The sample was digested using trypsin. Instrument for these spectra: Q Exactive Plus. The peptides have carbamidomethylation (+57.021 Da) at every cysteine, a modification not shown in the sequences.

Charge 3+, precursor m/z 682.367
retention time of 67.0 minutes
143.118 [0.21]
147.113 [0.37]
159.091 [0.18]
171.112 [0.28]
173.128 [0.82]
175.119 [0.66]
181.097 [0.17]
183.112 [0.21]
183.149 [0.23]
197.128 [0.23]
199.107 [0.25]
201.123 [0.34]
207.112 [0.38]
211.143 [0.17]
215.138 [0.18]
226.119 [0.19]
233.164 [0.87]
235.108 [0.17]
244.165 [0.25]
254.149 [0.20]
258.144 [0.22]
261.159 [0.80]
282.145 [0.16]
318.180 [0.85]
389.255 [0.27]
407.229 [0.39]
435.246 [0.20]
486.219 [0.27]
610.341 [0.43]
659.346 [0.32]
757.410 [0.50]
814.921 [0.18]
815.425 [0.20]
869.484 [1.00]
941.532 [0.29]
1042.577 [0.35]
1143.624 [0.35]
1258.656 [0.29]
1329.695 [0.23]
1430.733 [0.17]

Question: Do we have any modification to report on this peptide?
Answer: No, none.

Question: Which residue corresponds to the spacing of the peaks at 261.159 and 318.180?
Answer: The residue matching the gap of 57.021 is glycine (G), residue mass 57.021.

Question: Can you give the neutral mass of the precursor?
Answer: Applying (m/z − 1.00728) × 3 yields 2044.079 Da.

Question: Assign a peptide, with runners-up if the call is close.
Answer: LFGVPTTADTTALFGQLHR
Assignment confidence: 99%
Other contenders: -

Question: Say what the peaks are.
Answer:
mz,ion
171.112,internal PT-CO
175.119,y1
181.097,internal PT-H2O
197.128,internal VP
199.107,internal PT
233.164,a2
254.149,internal GVP
261.159,b2
318.180,b3
486.219,internal PTTAD
610.341,y5
757.410,y6
814.921,y15 2+
815.425,y15 2+ 13C
941.532,y8
1042.577,y9
1143.624,y10
1258.656,y11
1329.695,y12
1430.733,y13